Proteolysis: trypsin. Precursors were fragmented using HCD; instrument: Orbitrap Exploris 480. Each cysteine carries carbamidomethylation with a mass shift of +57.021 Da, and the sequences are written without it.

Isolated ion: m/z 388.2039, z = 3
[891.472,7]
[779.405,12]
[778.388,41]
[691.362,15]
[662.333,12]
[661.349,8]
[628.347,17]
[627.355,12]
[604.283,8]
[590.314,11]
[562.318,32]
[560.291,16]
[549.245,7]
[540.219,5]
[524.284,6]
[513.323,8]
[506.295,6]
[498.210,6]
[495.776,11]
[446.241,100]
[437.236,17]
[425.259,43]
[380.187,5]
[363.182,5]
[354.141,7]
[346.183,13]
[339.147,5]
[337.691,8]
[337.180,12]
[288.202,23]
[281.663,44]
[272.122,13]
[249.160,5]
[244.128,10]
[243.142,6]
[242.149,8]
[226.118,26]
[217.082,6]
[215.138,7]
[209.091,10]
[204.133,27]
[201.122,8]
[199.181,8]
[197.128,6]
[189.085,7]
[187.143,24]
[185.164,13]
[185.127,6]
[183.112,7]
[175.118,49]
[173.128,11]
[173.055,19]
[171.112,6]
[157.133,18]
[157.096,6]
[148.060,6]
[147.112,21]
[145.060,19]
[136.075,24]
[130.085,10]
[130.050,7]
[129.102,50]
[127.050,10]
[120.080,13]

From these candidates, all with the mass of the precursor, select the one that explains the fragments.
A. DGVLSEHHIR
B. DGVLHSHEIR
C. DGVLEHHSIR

Pick A, DGVLSEHHIR.

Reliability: 99%
Fragment assignments:
y1 175.118
y2 288.202
y3 425.259
y4 562.318
y4++ 281.663
y5 691.362
y5++ 346.183
y6 778.388
y7 891.472
y7++ 446.241
y8++ 495.776
y9++ 524.284
b2 173.055
b3 272.122
y5-H2O++ 337.180
y7-H2O++ 437.236
a2 145.060
a3 244.128
int. GV-CO 129.102
int. GV 157.096
int. LS-CO 173.128
int. LS-H2O 183.112
int. SE-CO 189.085
int. LS 201.122
int. SE 217.082
int. SEH 354.141